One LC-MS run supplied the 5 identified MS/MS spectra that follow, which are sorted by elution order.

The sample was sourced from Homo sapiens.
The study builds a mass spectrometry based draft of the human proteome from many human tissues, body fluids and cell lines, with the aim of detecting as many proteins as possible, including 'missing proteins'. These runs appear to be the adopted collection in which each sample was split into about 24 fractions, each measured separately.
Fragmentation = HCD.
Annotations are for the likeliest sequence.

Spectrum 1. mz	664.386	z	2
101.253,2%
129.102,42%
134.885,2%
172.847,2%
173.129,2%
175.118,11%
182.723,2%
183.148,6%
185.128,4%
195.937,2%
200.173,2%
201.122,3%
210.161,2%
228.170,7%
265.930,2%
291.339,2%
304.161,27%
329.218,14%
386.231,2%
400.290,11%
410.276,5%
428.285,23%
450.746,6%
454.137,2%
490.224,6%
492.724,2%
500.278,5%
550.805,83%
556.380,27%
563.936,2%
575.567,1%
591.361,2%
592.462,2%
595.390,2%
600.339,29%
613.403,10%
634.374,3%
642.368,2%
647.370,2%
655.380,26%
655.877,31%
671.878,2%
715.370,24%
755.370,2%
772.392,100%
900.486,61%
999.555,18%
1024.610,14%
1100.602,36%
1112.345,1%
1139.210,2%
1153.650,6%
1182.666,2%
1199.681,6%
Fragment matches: 173.129 VT-CO internal, 175.118 y1, 200.173 a2, 201.122 VT internal, 210.161 b2-H2O, 228.170 b2, 304.161 y2, 329.218 b3, 400.290 a4, 410.276 b4-H2O, 428.285 b4, 450.746 y8(2+), 490.224 y4, 500.278 y9(2+), 550.805 y10(2+), 556.380 b5, 595.390 b6-H2O, 600.339 y11(2+), 613.403 b6, 655.380 prec-H2O(2+), 655.877 prec-NH3(2+), 715.370 y6, 755.370 y7-NH3, 772.392 y7, 900.486 y8, 999.555 y9, 1024.610 b10, 1100.602 y10, 1153.650 b11
Candidates:
- KVTVKGPKGEER (near certain)
Share of listed intensity explained: 86%; Bonds covered: 9 of 11; Organism: Homo sapiens

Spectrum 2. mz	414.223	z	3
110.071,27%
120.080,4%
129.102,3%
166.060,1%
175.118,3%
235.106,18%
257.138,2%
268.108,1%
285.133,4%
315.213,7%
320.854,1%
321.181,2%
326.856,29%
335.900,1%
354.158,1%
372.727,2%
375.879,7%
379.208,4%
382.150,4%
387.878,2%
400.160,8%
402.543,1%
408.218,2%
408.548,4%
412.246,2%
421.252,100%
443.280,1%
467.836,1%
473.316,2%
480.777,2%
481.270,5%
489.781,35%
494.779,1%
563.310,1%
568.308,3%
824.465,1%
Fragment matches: 110.071 imm H, 120.080 imm F, 175.118 y1, 235.106 a2, 257.138 FH-CO internal, 285.133 FH internal, 315.213 y5(2+), 326.856 y8(3+), 372.727 y6(2+), 375.879 y9(3+), 382.150 b3-H2O, 400.160 b3, 408.218 prec-H2O(3+), 408.548 prec-NH3(3+), 412.246 y7-H2O(2+), 421.252 y7(2+), 473.316 y4, 480.777 y8-H2O(2+), 481.270 y8-NH3(2+), 489.781 y8(2+), 563.310 y9(2+), 824.465 y7-NH3
Candidates:
- DFHPDRVKAR (near certain)
Share of listed intensity explained: 92%; Bonds covered: 7 of 9; Organism: Homo sapiens

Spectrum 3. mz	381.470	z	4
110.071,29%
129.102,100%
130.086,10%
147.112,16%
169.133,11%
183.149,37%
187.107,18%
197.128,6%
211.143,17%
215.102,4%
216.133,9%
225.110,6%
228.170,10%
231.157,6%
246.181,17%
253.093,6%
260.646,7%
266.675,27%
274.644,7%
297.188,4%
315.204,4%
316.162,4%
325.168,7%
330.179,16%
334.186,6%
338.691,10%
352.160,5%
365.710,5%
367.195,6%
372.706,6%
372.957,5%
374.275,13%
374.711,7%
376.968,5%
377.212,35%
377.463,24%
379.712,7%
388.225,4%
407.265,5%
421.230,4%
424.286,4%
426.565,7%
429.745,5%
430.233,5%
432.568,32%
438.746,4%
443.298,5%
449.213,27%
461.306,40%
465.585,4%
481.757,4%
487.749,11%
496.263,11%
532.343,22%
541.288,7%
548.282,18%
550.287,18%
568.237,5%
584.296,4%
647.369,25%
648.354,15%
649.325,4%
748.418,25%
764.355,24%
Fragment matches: 110.071 imm H, 129.102 y1-H2O, 130.086 y1-NH3, 147.112 y1, 169.133 VP-CO internal, 187.107 DV-CO internal, 197.128 VP internal, 211.143 b2-NH3, 215.102 DV internal, 216.133 SK internal, 228.170 b2, 231.157 y4(2+), 246.181 y2, 253.093 HD internal, 266.675 y5(2+), 297.188 SKV-H2O internal, 315.204 SKV internal, 330.179 b6-NH3(2+), 334.186 PVH internal, 338.691 b6(2+), 352.160 VHD internal, 365.710 y7-H2O(2+), 367.195 y10(3+), 374.275 y3, 374.711 y7(2+), 376.968 prec-H2O(4+), 377.212 prec-NH3(4+), 377.463 prec-NH3(4+) isotope, 379.712 b7-NH3(2+), 388.225 b7(2+), 407.265 b4-NH3, 424.286 b4, 426.565 b12(3+), 429.745 b8-H2O(2+), 430.233 b8-NH3(2+), 432.568 y12(3+), 438.746 b8(2+), 443.298 y4-H2O, 449.213 PVHD internal, 461.306 y4, 481.757 y9(2+), 487.749 b9-NH3(2+), 496.263 b9(2+), 532.343 y5, 541.288 y10-H2O(2+), 548.282 PVHDV internal, 550.287 y10(2+), 647.369 y6, 648.354 y12(2+), 649.325 PVHDVT internal, 748.418 y7
Candidates:
- KVPVHDVTDASKVK (near certain)
Share of listed intensity explained: 86%; Bonds covered: 11 of 13; Organism: Homo sapiens

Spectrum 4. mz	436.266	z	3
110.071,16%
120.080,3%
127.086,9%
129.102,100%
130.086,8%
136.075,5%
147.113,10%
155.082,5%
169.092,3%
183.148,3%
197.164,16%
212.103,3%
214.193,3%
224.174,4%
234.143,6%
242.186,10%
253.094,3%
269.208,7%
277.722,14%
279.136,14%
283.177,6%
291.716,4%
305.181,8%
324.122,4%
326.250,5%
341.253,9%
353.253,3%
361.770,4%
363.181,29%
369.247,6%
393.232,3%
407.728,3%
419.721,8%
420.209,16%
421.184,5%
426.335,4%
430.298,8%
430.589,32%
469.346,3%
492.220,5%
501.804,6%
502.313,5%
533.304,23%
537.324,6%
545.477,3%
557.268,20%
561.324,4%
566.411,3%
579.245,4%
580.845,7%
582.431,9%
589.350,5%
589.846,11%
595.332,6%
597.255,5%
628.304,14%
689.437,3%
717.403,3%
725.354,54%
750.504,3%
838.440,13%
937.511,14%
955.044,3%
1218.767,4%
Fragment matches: 110.071 imm H, 129.102 y1-H2O, 130.086 y1-NH3, 147.113 y1, 214.193 a2, 224.174 b2-H2O, 234.143 y2, 242.186 b2, 253.094 HD internal, 279.136 y5(2+), 291.716 b5(2+), 305.181 y3, 341.253 IKV internal, 353.253 b3-NH3, 363.181 y7(2+), 419.721 y8(2+), 420.209 y4, 421.184 PAHD internal, 430.589 prec-NH3(3+), 469.346 b4, 492.220 PAHDA internal, 501.804 b9(2+), 533.304 y10(2+), 537.324 b10(2+), 557.268 y5, 580.845 b11(2+), 582.431 b5, 589.846 y11(2+), 628.304 y6, 725.354 y7, 838.440 y8, 937.511 y9
Candidates:
- KIKVLPAHDASK (near certain)
Share of listed intensity explained: 75%; Bonds covered: 11 of 11; Organism: Homo sapiens

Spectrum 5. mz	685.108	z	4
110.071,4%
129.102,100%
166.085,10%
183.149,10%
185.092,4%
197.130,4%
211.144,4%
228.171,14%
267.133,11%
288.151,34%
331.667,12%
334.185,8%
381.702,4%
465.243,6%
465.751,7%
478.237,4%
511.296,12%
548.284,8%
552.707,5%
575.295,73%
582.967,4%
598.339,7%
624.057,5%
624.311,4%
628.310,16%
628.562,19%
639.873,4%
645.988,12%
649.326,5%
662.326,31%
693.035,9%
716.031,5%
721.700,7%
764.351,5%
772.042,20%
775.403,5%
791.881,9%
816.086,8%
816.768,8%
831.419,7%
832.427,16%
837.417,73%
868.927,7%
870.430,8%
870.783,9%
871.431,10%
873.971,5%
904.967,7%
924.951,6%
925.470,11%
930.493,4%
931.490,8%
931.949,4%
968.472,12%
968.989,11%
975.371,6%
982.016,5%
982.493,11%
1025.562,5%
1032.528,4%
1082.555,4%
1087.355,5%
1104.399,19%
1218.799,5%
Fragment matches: 110.071 imm H, 185.092 SP internal, 211.144 b2-NH3, 228.171 b2, 288.151 y5(2+), 331.667 y6(2+), 334.185 PVH internal, 465.243 y9(2+), 478.237 y4, 511.296 y5-CH4SO, 548.284 PVHDV internal, 575.295 y5, 582.967 y17(3+), 628.310 y24(4+), 628.562 y24(4+) isotope, 649.326 PVHDVT internal, 662.326 y6, 721.700 b21(3+), 772.042 y22(3+), 775.403 y7, 832.427 y8, 837.417 y24(3+), 870.430 y25(3+), 904.967 b17(2+), 982.016 b19(2+)
Candidates:
- KVPVHDVTDASKVKC(cam)SGPGLSPGM(ox)VR (very likely)
Share of listed intensity explained: 51%; Bonds covered: 10 of 25; Organism: Homo sapiens